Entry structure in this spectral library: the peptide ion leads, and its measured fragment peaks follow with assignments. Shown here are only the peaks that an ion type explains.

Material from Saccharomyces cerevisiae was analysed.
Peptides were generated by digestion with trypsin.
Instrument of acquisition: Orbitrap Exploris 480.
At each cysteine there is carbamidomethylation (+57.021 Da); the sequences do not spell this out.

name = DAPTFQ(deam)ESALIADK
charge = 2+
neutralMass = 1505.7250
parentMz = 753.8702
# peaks
120.081, 0.38 imm F
129.103, 0.18 y(1)-H2O
147.113, 0.29 y(1)
159.077, 0.26 a(2)
171.113, 0.52 internal PT-CO
181.098, 0.27 internal PT-H2O
187.072, 0.15 b(2)
199.108, 0.59 internal PT
262.140, 0.23 y(2)
333.176, 0.51 y(3)
446.263, 0.26 y(4)
475.218, 0.17 internal PTFQ(deam)
559.342, 0.21 y(5)
604.264, 0.14 internal PTFQ(deam)E
630.379, 0.12 y(6)
651.841, 0.12 y(12)-H2O++
660.838, 0.82 y(12)++
717.416, 0.36 y(7)
846.458, 0.62 y(8)
975.495, 0.99 y(9)
1122.566, 1.00 y(10)
1223.615, 0.70 y(11)
1320.666, 0.14 y(12)
P(correct): 99%

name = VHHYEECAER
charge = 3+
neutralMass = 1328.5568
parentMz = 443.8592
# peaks
102.055, 0.67 imm E
110.071, 0.90 imm H
133.043, 0.36 imm C(cam)
136.076, 1.00 imm Y
158.092, 0.12 y(1)-NH3
175.119, 0.66 y(1)
237.135, 0.27 b(2)
273.134, 0.12 internal HY-CO
275.125, 0.47 internal HH
301.130, 0.19 internal HY
304.162, 0.37 y(2)
333.652, 0.24 b(5)++
356.182, 0.18 b(3)-H2O
374.193, 0.88 b(3)
375.198, 0.89 y(3)
398.174, 0.14 b(6)++
518.199, 0.14 y(4)-NH3
535.229, 0.92 y(4)
537.252, 0.14 b(4)
538.219, 0.11 y(8)-H2O++
547.222, 0.25 y(8)++
606.744, 0.13 y(9)-H2O++
615.753, 0.18 y(9)++
646.262, 0.29 y(5)-H2O
664.273, 0.61 y(5)
666.292, 0.14 b(5)
775.303, 0.22 y(6)-H2O
793.313, 0.27 y(6)
795.344, 0.12 b(6)
956.378, 0.55 y(7)
P(correct): 99%

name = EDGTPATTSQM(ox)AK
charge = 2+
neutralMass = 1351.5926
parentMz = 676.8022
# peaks
141.102, 0.11 internal PA-CO
169.098, 0.16 internal PA
227.066, 0.21 b(2)-H2O
284.090, 0.11 b(3)-H2O
302.097, 0.17 b(3)
385.137, 0.17 b(4)-H2O
403.149, 0.09 b(4)
443.734, 0.12 y(9)-CH4SO++
475.735, 0.32 y(9)++
580.275, 0.13 y(5)
617.322, 0.15 y(6)-CH4SO
681.324, 0.19 y(6)
782.371, 0.36 y(7)
853.408, 0.17 y(8)
950.459, 1.00 y(9)
P(correct): 99%